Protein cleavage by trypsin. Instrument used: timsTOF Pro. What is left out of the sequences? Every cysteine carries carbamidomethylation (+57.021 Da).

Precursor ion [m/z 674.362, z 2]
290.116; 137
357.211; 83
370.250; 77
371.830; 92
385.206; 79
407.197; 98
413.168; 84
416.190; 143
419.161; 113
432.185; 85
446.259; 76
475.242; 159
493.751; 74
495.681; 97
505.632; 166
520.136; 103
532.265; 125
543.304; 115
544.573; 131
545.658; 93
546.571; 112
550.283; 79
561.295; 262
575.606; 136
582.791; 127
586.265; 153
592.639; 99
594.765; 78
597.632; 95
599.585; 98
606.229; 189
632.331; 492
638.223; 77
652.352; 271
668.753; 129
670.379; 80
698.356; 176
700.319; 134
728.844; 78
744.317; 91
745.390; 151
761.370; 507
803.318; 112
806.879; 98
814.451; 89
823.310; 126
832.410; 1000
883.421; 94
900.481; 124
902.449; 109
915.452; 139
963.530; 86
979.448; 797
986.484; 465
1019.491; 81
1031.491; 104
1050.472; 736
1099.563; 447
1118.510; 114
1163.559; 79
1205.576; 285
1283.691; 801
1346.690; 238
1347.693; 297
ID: ALLAM(+15.99)AEALDASR
Confidence: strong
Modifications: oxidation on M5; Elemental formula: C56H98N16O20S; Bond coverage: 8 of 12; Precursor neutral mass: 1346.709 Da; Residues whose order the peaks leave open: A1-L2, D10-R13
Peak annotations:
561.295,y5+
632.331,y6+
761.370,y7+
832.410,y8+
979.448,y9+
1050.472,y10+
1163.559,y11+
900.481,b9+
915.452,y9-CH4SO+
986.484,y10-CH4SO+
1099.563,y11-CH4SO+
698.356,b7-H2O+
290.116,internal AM(+15.99)A
385.206,internal AEAL